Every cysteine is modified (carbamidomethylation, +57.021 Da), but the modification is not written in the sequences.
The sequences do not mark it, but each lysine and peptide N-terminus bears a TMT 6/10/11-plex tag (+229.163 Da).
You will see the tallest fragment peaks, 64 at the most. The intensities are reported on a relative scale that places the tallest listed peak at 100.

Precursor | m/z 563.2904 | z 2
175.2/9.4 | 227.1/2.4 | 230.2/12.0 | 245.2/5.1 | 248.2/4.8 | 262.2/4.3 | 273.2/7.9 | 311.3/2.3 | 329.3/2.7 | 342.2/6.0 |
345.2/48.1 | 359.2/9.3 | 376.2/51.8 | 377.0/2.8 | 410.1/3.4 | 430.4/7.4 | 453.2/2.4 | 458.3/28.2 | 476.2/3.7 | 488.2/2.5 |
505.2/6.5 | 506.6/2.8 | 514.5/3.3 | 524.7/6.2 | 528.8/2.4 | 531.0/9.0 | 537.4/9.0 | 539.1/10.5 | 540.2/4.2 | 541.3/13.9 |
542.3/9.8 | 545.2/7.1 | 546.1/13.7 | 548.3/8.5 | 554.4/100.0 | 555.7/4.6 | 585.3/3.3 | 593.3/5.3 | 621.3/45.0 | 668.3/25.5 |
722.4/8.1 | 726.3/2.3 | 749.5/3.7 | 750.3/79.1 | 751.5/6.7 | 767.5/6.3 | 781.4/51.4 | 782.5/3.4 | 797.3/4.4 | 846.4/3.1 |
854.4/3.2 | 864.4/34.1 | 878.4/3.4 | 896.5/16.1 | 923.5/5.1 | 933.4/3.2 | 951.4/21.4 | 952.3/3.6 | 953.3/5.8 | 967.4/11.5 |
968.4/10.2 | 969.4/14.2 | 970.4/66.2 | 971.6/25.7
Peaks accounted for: 175.2 = y1 +R | 262.2 = y2 +S | 376.2 = y3 +N | 505.2 = y4 +E | 668.3 = y5 +Y | 781.4 = y6 +I | 345.2 = b1 +D | 458.3 = b2 +I | 621.3 = b3 +Y | 750.3 = b4 +E | 864.4 = b5 +N | 951.4 = b6 +S | 245.2 = y2-NH3 | 359.2 = y3-NH3 | 488.2 = y4-NH3 | 846.4 = b5-H2O | 933.4 = b6-H2O | 430.4 = a2 | 593.3 = a3 | 722.4 = a4 | 923.5 = a6 | 554.4 = prec-H2O++ | 377.0 = y3 M+1 | 751.5 = b4 M+1 | 782.5 = y6 M+1 | 952.3 = b6 M+1
Proposed peptide: DIYENSR (near certain)
PTMs: only the fixed ones; Formula: C45[13C]4H77N12[15N]O17; Error: -0.2 ppm; Explained intensity: 63%; Species: Paratrimastix pyriformis; Precursor neutral mass: 1124.566 Da

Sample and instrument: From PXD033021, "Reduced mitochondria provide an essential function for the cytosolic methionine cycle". Sample from Paratrimastix pyriformis. Cleavage enzyme: trypsin. Instrument: Orbitrap Fusion (fragmentation by CID). The fragment scans are low resolution (about ±0.5 m/z).